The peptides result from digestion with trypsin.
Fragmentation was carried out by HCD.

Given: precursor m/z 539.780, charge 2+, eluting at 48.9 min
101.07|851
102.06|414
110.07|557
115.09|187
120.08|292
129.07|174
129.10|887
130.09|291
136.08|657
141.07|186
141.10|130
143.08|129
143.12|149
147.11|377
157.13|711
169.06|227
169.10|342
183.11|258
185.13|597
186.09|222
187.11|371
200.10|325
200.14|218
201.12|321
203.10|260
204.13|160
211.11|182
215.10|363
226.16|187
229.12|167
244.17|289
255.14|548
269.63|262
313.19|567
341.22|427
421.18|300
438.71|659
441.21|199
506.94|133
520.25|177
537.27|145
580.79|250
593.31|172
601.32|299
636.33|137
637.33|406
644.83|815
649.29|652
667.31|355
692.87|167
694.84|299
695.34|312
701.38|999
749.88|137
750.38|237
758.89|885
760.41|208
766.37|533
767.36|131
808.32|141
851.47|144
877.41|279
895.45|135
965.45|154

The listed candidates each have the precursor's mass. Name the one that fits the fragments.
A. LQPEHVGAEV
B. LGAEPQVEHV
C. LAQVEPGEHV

Candidate C. b and y ions matched to peaks: 1 for A, 2 for B and 7 for C.

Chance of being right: 99%
Assigned peaks: 101.07: imm(Q); 102.06: imm(E); 110.07: imm(H); 157.13: a2; 185.13: b2; 255.14: y2; 269.63: y5++; 313.19: b3; 421.18: internal-PGEH; 438.71: y8-H2O++; 441.21: y4; 520.25: y5-H2O; 649.29: y6-H2O; 667.31: y6; 766.37: y7; 877.41: y8-NH3